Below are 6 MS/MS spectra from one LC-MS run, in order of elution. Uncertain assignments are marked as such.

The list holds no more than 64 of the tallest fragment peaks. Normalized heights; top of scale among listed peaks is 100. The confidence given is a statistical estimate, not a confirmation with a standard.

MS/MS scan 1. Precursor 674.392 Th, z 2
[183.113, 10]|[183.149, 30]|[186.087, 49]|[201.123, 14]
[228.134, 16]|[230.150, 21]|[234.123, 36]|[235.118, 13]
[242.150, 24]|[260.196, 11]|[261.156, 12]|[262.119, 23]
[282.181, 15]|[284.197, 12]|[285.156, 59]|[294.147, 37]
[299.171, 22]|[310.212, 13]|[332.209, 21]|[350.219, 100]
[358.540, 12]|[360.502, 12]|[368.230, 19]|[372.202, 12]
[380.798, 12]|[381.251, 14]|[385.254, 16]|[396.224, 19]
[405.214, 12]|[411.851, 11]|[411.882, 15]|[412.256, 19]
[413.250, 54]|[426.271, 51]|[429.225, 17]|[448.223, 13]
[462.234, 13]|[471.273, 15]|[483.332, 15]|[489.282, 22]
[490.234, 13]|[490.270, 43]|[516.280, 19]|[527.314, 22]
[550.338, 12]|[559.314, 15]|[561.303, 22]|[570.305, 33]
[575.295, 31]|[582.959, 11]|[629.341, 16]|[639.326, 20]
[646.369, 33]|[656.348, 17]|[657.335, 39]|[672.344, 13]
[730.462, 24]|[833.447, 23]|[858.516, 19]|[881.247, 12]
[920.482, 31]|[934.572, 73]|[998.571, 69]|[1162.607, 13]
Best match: VLHPLAVQPVM(+15.99)K - probable
Mods: oxidation on M11; Protein: Aspartokinase/homoserine dehydrogenase (CT2030, Q8KAX1); Position in protein: 261-272; Organism: Chlorobaculum tepidum; Neutral mass: 1346.769 Da
Fragment ions:
[183.113, 10] = ?|[183.149, 30] = ?|[186.087, 49] = ?|[201.123, 14] = ?
[228.134, 16] = ?|[230.150, 21] = y2-CH4SO|[234.123, 36] = ?|[235.118, 13] = ?
[242.150, 24] = ?|[260.196, 11] = ?|[261.156, 12] = ?|[262.119, 23] = ?
[282.181, 15] = int PLA|[284.197, 12] = int LAV|[285.156, 59] = ?|[294.147, 37] = y2
[299.171, 22] = int AVQ|[310.212, 13] = ?|[332.209, 21] = b3-H2O|[350.219, 100] = b3
[358.540, 12] = ?|[360.502, 12] = ?|[368.230, 19] = ?|[372.202, 12] = ?
[380.798, 12] = ?|[381.251, 14] = int PLAV|[385.254, 16] = ?|[396.224, 19] = int AVQP
[405.214, 12] = ?|[411.851, 11] = ?|[411.882, 15] = ?|[412.256, 19] = int LAVQ
[413.250, 54] = ?|[426.271, 51] = y4-CH4SO|[429.225, 17] = ?|[448.223, 13] = ?
[462.234, 13] = ?|[471.273, 15] = ?|[483.332, 15] = ?|[489.282, 22] = ?
[490.234, 13] = ?|[490.270, 43] = y4|[516.280, 19] = ?|[527.314, 22] = ?
[550.338, 12] = ?|[559.314, 15] = ?|[561.303, 22] = ?|[570.305, 33] = ?
[575.295, 31] = ?|[582.959, 11] = ?|[629.341, 16] = ?|[639.326, 20] = ?
[646.369, 33] = ?|[656.348, 17] = ?|[657.335, 39] = ?|[672.344, 13] = ?
[730.462, 24] = b7|[833.447, 23] = ?|[858.516, 19] = b8|[881.247, 12] = ?
[920.482, 31] = ?|[934.572, 73] = y9-CH4SO|[998.571, 69] = y9|[1162.607, 13] = ?

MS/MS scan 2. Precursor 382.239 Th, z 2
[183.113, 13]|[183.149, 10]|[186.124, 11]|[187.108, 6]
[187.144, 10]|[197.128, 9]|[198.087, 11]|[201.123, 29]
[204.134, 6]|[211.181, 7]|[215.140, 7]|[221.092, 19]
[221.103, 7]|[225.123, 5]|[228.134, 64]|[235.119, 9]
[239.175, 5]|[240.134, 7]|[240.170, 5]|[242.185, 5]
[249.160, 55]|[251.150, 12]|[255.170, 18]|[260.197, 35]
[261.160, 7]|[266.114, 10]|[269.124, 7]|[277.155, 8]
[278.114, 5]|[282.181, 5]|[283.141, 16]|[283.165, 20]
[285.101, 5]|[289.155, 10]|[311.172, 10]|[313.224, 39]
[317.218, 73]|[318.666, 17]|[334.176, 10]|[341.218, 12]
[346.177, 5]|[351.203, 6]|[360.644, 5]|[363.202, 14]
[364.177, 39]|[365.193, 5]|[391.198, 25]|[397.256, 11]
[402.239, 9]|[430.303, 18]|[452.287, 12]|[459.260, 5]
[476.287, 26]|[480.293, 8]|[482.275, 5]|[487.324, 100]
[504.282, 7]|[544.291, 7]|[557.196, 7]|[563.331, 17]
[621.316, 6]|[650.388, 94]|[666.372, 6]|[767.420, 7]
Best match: IYGLGLK - confident
Mods: none; Protein: Argininosuccinate synthase (argG, Q8KDE0); Position in protein: 386-392; Organism: Chlorobaculum tepidum; Neutral mass: 762.463 Da
Fragment ions:
[183.113, 13] = ?|[183.149, 10] = ?|[186.124, 11] = ?|[187.108, 6] = ?
[187.144, 10] = ?|[197.128, 9] = ?|[198.087, 11] = ?|[201.123, 29] = ?
[204.134, 6] = ?|[211.181, 7] = ?|[215.140, 7] = ?|[221.092, 19] = ?
[221.103, 7] = ?|[225.123, 5] = ?|[228.134, 64] = int GLG|[235.119, 9] = ?
[239.175, 5] = ?|[240.134, 7] = ?|[240.170, 5] = ?|[242.185, 5] = y2-H2O
[249.160, 55] = a2|[251.150, 12] = ?|[255.170, 18] = ?|[260.197, 35] = y2
[261.160, 7] = ?|[266.114, 10] = ?|[269.124, 7] = ?|[277.155, 8] = b2
[278.114, 5] = ?|[282.181, 5] = ?|[283.141, 16] = ?|[283.165, 20] = ?
[285.101, 5] = ?|[289.155, 10] = ?|[311.172, 10] = ?|[313.224, 39] = ?
[317.218, 73] = y3|[318.666, 17] = ?|[334.176, 10] = b3|[341.218, 12] = int GLGL
[346.177, 5] = ?|[351.203, 6] = ?|[360.644, 5] = ?|[363.202, 14] = ?
[364.177, 39] = ?|[365.193, 5] = ?|[391.198, 25] = int YGLG|[397.256, 11] = ?
[402.239, 9] = ?|[430.303, 18] = y4|[452.287, 12] = ?|[459.260, 5] = ?
[476.287, 26] = a5|[480.293, 8] = ?|[482.275, 5] = ?|[487.324, 100] = y5
[504.282, 7] = b5|[544.291, 7] = ?|[557.196, 7] = ?|[563.331, 17] = ?
[621.316, 6] = ?|[650.388, 94] = y6|[666.372, 6] = ?|[767.420, 7] = ?

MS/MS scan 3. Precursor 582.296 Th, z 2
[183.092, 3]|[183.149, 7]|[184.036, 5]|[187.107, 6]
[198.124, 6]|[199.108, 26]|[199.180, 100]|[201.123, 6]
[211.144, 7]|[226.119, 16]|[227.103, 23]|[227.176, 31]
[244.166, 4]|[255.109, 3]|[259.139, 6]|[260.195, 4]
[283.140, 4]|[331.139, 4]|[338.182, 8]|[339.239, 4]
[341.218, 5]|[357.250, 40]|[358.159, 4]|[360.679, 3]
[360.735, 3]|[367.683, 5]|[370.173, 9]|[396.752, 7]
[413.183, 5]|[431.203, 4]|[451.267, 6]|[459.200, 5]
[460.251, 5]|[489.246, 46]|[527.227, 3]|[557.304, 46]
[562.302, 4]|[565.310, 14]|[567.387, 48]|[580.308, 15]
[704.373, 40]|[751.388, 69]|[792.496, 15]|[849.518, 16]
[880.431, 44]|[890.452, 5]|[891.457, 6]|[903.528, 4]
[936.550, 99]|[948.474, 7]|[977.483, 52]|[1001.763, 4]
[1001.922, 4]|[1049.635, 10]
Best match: SVPEWNLYR - confident
Mods: none; Protein: Pentapeptide repeat family protein (CT1045, Q8KDK2); Position in protein: 31-39; Organism: Chlorobaculum tepidum; Neutral mass: 1162.577 Da
Fragment ions:
[183.092, 3] = ?|[183.149, 7] = ?|[184.036, 5] = ?|[187.107, 6] = b2
[198.124, 6] = ?|[199.108, 26] = ?|[199.180, 100] = ?|[201.123, 6] = ?
[211.144, 7] = ?|[226.119, 16] = ?|[227.103, 23] = ?|[227.176, 31] = ?
[244.166, 4] = ?|[255.109, 3] = ?|[259.139, 6] = ?|[260.195, 4] = ?
[283.140, 4] = ?|[331.139, 4] = ?|[338.182, 8] = y2|[339.239, 4] = ?
[341.218, 5] = ?|[357.250, 40] = ?|[358.159, 4] = ?|[360.679, 3] = ?
[360.735, 3] = ?|[367.683, 5] = y5-NH3^2|[370.173, 9] = ?|[396.752, 7] = ?
[413.183, 5] = int PEW|[431.203, 4] = ?|[451.267, 6] = y3|[459.200, 5] = ?
[460.251, 5] = ?|[489.246, 46] = y7^2|[527.227, 3] = int PEWN|[557.304, 46] = ?
[562.302, 4] = ?|[565.310, 14] = y4|[567.387, 48] = ?|[580.308, 15] = ?
[704.373, 40] = ?|[751.388, 69] = y5|[792.496, 15] = ?|[849.518, 16] = ?
[880.431, 44] = y6|[890.452, 5] = ?|[891.457, 6] = ?|[903.528, 4] = ?
[936.550, 99] = ?|[948.474, 7] = ?|[977.483, 52] = y7|[1001.763, 4] = ?
[1001.922, 4] = ?|[1049.635, 10] = ?
Likely also present: IISGPQPLPLK/2 at m/z 581.86, with 227.176: b2, 260.195: y2, 357.250: y3, 567.387: y5, 792.496: y7, 849.518: y8, 903.528: b9, 936.550: y9, 1049.635: y10

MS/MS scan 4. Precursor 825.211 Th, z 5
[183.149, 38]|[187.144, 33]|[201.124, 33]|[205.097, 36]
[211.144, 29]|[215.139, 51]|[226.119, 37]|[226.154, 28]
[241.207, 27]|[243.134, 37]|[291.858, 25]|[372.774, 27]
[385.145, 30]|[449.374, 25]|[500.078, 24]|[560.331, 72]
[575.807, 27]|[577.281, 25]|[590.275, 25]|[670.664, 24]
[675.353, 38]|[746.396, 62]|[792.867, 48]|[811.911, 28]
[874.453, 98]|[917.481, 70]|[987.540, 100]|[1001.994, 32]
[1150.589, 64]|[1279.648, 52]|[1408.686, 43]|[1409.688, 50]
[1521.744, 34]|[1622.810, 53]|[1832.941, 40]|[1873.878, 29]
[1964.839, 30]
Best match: IGFTDIAGTVDKTM(+15.99)QAHEAWTPITLEEYLQADKWAR - probable
Mods: oxidation on M14; Protein: 1-deoxy-D-xylulose 5-phosphate reductoisomerase (dxr, Q8KG43); Position in protein: 339-374; Organism: Chlorobaculum tepidum; Neutral mass: 4121.019 Da
Fragment ions:
[183.149, 38] = int PI-CO|[187.144, 33] = int IT-CO|[201.124, 33] = int TV|[205.097, 36] = int GF
[211.144, 29] = int PI|[215.139, 51] = int IT|[226.119, 37] = ?|[226.154, 28] = ?
[241.207, 27] = ?|[243.134, 37] = int LE|[291.858, 25] = ?|[372.774, 27] = ?
[385.145, 30] = ?|[449.374, 25] = ?|[500.078, 24] = ?|[560.331, 72] = y4
[575.807, 27] = y9^2|[577.281, 25] = ?|[590.275, 25] = ?|[670.664, 24] = ?
[675.353, 38] = y5|[746.396, 62] = y6|[792.867, 48] = ?|[811.911, 28] = y13^2
[874.453, 98] = y7|[917.481, 70] = ?|[987.540, 100] = y8|[1001.994, 32] = b19^2
[1150.589, 64] = y9|[1279.648, 52] = y10|[1408.686, 43] = y11|[1409.688, 50] = y11+i
[1521.744, 34] = y12|[1622.810, 53] = y13|[1832.941, 40] = y15|[1873.878, 29] = ?
[1964.839, 30] = ?

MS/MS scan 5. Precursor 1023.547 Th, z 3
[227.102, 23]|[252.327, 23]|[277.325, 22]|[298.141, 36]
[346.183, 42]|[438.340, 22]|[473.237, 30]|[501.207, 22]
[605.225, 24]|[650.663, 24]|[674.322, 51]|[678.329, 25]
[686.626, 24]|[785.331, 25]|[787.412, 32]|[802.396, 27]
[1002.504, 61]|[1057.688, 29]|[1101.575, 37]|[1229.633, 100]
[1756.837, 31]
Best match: KTVVPFLDELSPEALSIGAVNTIVNDNGR - possible
Neutral mass: 3067.619 Da
Fragment ions:
[227.102, 23] = int PE|[252.327, 23] = ?|[277.325, 22] = ?|[298.141, 36] = int PEA
[346.183, 42] = y3|[438.340, 22] = ?|[473.237, 30] = ?|[501.207, 22] = ?
[605.225, 24] = ?|[650.663, 24] = ?|[674.322, 51] = y6|[678.329, 25] = ?
[686.626, 24] = ?|[785.331, 25] = ?|[787.412, 32] = y7|[802.396, 27] = ?
[1002.504, 61] = y9|[1057.688, 29] = ?|[1101.575, 37] = y10|[1229.633, 100] = y12
[1756.837, 31] = ?

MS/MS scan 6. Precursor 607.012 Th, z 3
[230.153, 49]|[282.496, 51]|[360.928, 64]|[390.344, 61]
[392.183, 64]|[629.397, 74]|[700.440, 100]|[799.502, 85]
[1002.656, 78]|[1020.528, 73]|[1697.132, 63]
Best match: IYDLLAETTVAVLLER - probable
Mods: none; Protein: Rrf2 family protein (CT0525, Q8KF07); Position in protein: 119-134; Organism: Chlorobaculum tepidum; Neutral mass: 1818.014 Da
Fragment ions:
[230.153, 49] = ?|[282.496, 51] = ?|[360.928, 64] = ?|[390.344, 61] = ?
[392.183, 64] = b3|[629.397, 74] = y5|[700.440, 100] = y6|[799.502, 85] = y7
[1002.656, 78] = ?|[1020.528, 73] = b9|[1697.132, 63] = ?

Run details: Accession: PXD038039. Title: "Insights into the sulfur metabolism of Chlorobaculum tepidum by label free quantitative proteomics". Taxon: Chlorobaculum tepidum TLS. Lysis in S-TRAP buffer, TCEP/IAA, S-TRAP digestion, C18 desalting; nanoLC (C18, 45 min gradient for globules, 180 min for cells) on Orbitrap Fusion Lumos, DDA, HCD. Sample conditions: material: whole cell lysate; time: 40 hours post incubation. The proteins were cleaved with trypsin. Ions fragmented via HCD.